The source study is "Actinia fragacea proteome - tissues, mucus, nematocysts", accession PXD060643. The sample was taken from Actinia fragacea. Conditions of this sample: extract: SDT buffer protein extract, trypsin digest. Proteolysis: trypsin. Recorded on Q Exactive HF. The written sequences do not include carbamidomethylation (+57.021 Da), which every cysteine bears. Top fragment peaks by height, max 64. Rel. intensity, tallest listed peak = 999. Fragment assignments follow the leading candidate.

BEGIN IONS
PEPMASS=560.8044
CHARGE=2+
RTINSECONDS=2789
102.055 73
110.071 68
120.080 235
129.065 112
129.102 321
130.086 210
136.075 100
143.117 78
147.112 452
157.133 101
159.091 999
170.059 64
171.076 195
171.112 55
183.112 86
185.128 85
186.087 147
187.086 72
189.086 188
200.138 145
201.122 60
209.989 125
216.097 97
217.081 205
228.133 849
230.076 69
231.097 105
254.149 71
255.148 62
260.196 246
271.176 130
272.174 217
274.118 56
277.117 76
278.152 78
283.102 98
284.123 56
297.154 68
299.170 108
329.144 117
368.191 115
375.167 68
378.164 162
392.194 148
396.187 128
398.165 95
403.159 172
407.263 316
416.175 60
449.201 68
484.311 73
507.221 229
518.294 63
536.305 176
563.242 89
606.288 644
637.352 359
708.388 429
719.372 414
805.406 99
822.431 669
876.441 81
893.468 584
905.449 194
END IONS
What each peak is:
immonium E 102.055
immonium F 120.080
y1-H2O 129.102
y1-NH3 130.086
internal GL-CO 143.117
y1 147.112
internal LA-CO 157.133
internal GL 171.112
internal LA 185.128
internal AN 186.087
a3 200.138
b3 228.133
internal TE 231.097
y2 260.196
a4 271.176
internal EF 277.117
b4 299.170
internal TEF 378.164
b5-NH3 396.187
y3 407.263
internal NATE 416.175
internal ATEF 449.201
y4-H2O 518.294
y4 536.305
y5 637.352
y6 708.388
y7-NH3 805.406
y7 822.431
y8-NH3 876.441
y8 893.468
Rank 1: GGLANATEFLK
Confidence in the match: very high, 99%
Molecular formula: C50H81N13O16; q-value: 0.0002; Observed mass: 1119.594 Da